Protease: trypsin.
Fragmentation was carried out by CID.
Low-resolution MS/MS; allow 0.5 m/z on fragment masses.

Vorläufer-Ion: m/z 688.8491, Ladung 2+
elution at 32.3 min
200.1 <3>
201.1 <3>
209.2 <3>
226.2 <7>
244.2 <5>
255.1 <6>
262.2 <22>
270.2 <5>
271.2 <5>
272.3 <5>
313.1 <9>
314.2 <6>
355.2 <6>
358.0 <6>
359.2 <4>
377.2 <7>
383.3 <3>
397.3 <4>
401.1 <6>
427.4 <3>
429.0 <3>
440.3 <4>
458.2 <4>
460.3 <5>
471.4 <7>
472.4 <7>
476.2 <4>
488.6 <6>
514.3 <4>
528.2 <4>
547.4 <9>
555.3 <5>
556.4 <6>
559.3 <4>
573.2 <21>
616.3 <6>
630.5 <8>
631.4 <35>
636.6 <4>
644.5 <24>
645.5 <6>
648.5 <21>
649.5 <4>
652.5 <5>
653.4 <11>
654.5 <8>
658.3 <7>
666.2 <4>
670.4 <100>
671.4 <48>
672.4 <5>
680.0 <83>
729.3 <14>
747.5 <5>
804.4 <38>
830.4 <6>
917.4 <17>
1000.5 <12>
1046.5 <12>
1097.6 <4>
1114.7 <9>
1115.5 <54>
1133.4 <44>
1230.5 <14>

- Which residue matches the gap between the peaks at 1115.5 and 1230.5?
  With a residue mass of 115.0, aspartate (D) matches the gap of 115.0.

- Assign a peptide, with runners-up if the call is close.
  {"DKSELGVTAVDDK": "high, 99%"}

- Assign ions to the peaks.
  y2 262.2, y3 377.2, y4 476.2, y5 547.4, y8 804.4, y9 917.4, y10 1046.5, y11 1133.4, y12 2+ 631.4, b5 573.2, b7 729.3, b8 830.4, b10 1000.5, b11 1115.5, b12 1230.5, y4-H2O 458.2, b3-H2O 313.1, b5-H2O 555.3, b11-H2O 1097.6, prec-H2O 2+ 680.0

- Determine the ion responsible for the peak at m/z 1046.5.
  The peak at m/z 1046.5 is assigned to y10, which represents the last 10 residues (ELGVTAVDDK), charge 1+.